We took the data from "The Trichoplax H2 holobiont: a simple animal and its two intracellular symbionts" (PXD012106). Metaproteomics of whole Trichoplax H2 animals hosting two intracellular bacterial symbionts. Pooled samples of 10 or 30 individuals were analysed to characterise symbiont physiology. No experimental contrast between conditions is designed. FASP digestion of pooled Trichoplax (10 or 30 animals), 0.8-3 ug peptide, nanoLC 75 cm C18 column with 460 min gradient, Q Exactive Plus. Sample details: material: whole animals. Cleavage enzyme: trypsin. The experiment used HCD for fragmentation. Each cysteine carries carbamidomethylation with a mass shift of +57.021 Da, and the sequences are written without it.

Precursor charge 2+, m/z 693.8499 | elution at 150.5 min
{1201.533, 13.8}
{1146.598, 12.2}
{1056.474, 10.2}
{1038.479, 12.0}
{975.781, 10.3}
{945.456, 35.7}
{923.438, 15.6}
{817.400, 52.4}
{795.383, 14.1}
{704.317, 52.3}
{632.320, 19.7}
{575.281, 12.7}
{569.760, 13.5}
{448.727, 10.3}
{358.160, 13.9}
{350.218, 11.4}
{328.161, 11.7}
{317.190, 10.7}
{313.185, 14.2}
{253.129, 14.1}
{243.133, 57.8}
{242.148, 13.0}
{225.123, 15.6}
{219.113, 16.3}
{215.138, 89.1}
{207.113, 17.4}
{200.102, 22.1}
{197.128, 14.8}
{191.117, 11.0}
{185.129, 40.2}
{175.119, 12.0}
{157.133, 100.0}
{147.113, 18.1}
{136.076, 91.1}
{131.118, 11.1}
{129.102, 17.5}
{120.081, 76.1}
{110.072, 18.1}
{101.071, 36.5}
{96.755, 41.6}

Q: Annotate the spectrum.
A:
  175.119 y1+
  317.190 y3+
  575.281 y5+
  704.317 y6+
  817.400 y7+
  945.456 y8+
  243.133 b2+
  1056.474 y9-NH3+
  225.123 b2-H2O+
  795.383 b7-NH3+
  923.438 b8-H2O+
  215.138 a2+
  313.185 LAQ internal
  328.161 AQQ internal
  101.071 Q immonium

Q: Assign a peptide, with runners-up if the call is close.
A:
  ELAQQIEEEAAR | 99%